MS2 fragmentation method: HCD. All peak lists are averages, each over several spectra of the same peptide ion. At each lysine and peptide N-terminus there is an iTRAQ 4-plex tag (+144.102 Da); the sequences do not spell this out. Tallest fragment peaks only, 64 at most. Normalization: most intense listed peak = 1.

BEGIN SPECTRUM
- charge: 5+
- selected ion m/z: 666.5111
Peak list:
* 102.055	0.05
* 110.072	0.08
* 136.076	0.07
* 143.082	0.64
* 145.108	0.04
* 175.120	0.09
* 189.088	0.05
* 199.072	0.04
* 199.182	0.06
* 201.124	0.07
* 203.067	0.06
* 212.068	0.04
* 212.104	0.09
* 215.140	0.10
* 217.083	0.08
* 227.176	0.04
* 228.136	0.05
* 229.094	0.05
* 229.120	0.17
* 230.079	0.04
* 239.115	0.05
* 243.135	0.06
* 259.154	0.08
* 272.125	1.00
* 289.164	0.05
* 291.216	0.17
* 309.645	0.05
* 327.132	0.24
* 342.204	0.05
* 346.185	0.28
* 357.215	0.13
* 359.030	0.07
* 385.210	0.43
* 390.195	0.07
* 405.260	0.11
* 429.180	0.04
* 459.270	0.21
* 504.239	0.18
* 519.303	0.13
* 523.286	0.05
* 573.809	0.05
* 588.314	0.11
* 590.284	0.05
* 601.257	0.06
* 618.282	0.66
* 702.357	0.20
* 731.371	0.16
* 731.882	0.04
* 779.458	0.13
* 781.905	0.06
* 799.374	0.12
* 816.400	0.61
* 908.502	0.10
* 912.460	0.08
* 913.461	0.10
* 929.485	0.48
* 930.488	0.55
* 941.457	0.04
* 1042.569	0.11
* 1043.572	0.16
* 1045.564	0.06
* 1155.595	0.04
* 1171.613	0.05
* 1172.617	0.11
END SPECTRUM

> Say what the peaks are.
{"E immonium": 102.055, "H immonium": 110.072, "intact tag": 145.108, "b1": 259.154, "y1": 291.216, "int PND": 327.132, "b2": 390.195, "y2": 405.260, "b3": 504.239, "y3": 519.303, "y7^2": 523.286, "y8^2": 573.809, "a4": 590.284, "b4-NH3": 601.257, "b4": 618.282, "b5": 731.371, "y5": 779.458, "y12^2": 781.905, "y20^3": 799.374, "y6": 908.502, "y7": 1045.564}

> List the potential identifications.
NMNNISDTDGSPNDFTSIDTHELFNNK 0.99

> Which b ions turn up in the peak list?
b1, b2, b3, b4 and b5.

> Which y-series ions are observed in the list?
y1, y2, y3, y5, y6, y7, y8, y12 and y20.

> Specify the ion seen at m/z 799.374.
The ion observed at m/z 799.374 is y20^3. It represents the last 20 residues (TDGSPNDFTSIDTHELFNNK), charge 3+.